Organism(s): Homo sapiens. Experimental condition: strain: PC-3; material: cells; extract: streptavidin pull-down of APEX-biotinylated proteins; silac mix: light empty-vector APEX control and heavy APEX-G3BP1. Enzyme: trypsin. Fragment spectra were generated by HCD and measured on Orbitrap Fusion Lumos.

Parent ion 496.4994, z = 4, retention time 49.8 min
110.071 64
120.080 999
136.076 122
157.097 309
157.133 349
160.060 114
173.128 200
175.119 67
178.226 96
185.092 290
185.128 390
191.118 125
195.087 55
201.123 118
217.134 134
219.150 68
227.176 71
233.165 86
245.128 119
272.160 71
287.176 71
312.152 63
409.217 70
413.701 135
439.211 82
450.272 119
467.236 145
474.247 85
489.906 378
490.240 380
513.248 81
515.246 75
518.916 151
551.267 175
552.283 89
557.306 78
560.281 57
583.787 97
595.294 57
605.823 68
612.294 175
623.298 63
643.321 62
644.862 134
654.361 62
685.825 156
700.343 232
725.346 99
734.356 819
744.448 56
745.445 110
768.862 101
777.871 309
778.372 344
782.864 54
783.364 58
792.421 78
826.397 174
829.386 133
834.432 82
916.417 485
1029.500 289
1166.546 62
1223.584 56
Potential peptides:
1. LAFPSPFGHLSEGFSHSR(+10.01) 0.99
Modified residues: a heavy SILAC label on R18 | Monoisotopic mass: 1981.9674 Da | Precursor mass error: +0.5 ppm | Share of listed intensity explained: 77% | Bonds covered: 14 of 17 | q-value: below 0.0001 | Protein's organism: Homo sapiens | Precursor neutral mass: 1981.968 Da | Residues the ladder does not order: L1-A2, F14-S15, S17-R18
Fragment assignments:
ion	m/z
immonium H	110.071
immonium F	120.080
internal PS-CO	157.097
a2	157.133
internal LS-CO	173.128
internal PS	185.092
b2	185.128
internal GH	195.087
internal LS	201.123
internal FP-CO	217.134
internal FP	245.128
y2	272.160
y3	409.217
y15(4+)	413.701
internal PFGH	439.211
y13(3+)	489.906
y13(3+) isotope	490.240
y14(3+)	518.916
y15(3+)	551.267
y10(2+)	583.787
y11(2+)	612.294
internal PSPFGH	623.298
y5	643.321
y12(2+)	685.825
y6	700.343
y13-H2O(2+)	725.346
y13(2+)	734.356
y14-H2O(2+)	768.862
y14(2+)	777.871
y14(2+) isotope	778.372
y15(2+)	826.397
y7	829.386
y8	916.417
y9	1029.500
y10	1166.546
y11	1223.584